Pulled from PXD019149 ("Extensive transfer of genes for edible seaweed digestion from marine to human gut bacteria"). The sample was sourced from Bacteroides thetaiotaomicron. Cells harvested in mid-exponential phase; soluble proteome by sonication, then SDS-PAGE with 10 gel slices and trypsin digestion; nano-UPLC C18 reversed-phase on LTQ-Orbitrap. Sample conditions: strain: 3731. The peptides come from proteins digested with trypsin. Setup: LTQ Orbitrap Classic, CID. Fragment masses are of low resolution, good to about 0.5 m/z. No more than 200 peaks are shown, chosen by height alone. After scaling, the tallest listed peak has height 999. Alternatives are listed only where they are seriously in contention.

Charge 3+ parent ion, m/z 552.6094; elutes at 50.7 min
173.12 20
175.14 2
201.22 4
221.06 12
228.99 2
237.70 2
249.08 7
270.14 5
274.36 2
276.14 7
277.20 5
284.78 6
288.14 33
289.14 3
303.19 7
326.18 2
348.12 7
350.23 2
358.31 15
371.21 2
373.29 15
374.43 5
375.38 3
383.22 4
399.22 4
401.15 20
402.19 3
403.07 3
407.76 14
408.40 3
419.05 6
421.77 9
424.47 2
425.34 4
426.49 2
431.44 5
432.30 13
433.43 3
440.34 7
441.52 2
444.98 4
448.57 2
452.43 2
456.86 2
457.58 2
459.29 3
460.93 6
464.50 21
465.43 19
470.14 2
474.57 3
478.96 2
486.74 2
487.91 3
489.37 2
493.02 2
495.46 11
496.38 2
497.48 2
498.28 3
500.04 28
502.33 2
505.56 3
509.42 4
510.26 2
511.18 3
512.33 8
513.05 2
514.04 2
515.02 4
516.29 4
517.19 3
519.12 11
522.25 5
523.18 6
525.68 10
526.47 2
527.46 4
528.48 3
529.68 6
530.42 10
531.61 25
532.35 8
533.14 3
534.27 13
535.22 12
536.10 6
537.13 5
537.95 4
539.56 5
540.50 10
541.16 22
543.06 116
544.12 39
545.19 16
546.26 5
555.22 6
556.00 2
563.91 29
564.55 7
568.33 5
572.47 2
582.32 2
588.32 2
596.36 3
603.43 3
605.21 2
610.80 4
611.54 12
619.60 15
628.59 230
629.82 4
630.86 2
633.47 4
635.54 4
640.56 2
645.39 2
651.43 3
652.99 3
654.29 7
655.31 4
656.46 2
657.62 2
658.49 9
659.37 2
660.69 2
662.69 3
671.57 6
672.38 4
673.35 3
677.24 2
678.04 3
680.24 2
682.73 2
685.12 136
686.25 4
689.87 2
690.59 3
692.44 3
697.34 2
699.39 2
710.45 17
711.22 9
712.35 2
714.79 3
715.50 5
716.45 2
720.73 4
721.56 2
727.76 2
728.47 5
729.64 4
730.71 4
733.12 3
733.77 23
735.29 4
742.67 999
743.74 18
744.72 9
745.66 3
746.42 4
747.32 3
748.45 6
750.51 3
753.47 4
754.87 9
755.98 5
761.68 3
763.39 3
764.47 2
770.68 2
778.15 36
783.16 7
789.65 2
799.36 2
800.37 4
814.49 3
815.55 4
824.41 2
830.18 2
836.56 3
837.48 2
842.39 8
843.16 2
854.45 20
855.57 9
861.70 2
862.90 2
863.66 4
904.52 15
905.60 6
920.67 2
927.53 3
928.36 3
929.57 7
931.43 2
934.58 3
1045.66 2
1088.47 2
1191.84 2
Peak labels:
| m/z | ion |
|---|---|
| 288.14 | b3 |
| 401.15 | b4 |
| 402.19 | b4 13C |
| 464.50 | y9^2 |
| 500.04 | y10^2 |
| 563.91 | y11^2 |
| 628.59 | y12^2 |
| 685.12 | y13^2 |
| 742.67 | y14^2 |
| 778.15 | y15^2 |
Best match: TADIEQALVM(+15.99)GAHGAR
Confidence: 0.99
Other possibilities: none in contention
Modifications: oxidation on M10
Molecular formula: C68H114N22O24S
Mass error: -2.0 ppm
Matched intensity: 58%
Observed mass: 1654.806 Da
Residues whose order the peaks leave open: L8-R16